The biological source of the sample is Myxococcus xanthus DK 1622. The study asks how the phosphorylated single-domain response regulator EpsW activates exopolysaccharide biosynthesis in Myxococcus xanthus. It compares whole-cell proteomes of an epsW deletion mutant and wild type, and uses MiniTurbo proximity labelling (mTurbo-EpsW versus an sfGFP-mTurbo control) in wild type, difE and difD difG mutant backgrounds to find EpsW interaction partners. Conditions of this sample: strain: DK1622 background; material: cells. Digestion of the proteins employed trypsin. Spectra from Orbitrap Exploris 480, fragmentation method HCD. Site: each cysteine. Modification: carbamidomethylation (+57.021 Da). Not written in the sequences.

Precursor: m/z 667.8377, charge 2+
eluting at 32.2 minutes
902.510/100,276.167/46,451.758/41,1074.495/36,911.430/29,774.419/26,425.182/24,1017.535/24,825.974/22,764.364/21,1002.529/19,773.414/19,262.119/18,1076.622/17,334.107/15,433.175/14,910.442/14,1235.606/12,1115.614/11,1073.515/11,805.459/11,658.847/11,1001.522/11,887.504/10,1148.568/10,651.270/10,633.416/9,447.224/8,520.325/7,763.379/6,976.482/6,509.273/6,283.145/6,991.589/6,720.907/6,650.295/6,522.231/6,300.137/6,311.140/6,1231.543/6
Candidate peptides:
1. VSMDPGDLFVVR: 90%
PTMs: none
Precursor mass error: -6.9 ppm
Bond coverage: 6 of 11
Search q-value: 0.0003
Peptide ends: one end was not made by the enzyme
Peak identities:
520.325 → y4
805.459 → y7
902.510 → y8
451.758 → y8^2
1017.535 → y9
509.273 → y9^2
1148.568 → y10
1235.606 → y11
433.175 → b4
300.137 → b3-18
334.107 → int(SMD)